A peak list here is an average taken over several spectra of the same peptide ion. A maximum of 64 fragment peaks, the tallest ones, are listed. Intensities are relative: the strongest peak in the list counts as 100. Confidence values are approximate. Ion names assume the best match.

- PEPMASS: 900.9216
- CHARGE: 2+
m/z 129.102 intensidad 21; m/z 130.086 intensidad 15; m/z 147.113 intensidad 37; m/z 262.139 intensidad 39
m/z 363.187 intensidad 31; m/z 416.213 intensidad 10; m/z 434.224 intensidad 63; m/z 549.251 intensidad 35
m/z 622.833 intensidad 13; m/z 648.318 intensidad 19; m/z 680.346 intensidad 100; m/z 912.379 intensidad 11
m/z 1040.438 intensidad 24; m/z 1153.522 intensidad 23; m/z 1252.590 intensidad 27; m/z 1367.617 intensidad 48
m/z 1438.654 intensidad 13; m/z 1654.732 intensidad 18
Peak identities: 147.113 (y1) | 262.139 (y2) | 363.187 (y3) | 434.224 (y4) | 549.251 (y5) | 648.318 (y6) | 622.833 (y11++) | 680.346 (y12++) | 912.379 (b8) | 1040.438 (b9) | 1153.522 (b10) | 1252.590 (b11) | 1367.617 (b12) | 1438.654 (b13) | 1654.732 (b15) | 129.102 (y1-H2O) | 130.086 (y1-NH3) | 416.213 (y4-H2O)
Call: Q(pyro)QSN(deam)DRAQQIVDATDK [0.99]
PTMs: cyclisation to pyroglutamate on Q1 and deamidation on N4
Elemental formula: C72H117N23O31
Theoretical neutral mass: 1799.8286 Da
Bonds covered: 10 of 15
Source protein: Transaldolase B (talB, P0A870)
Protein's organism: Escherichia coli
Order not shown by the fragments: Q1-N4, R6-Q8

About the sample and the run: Sample source (organism): Escherichia coli. Frag. method: HCD.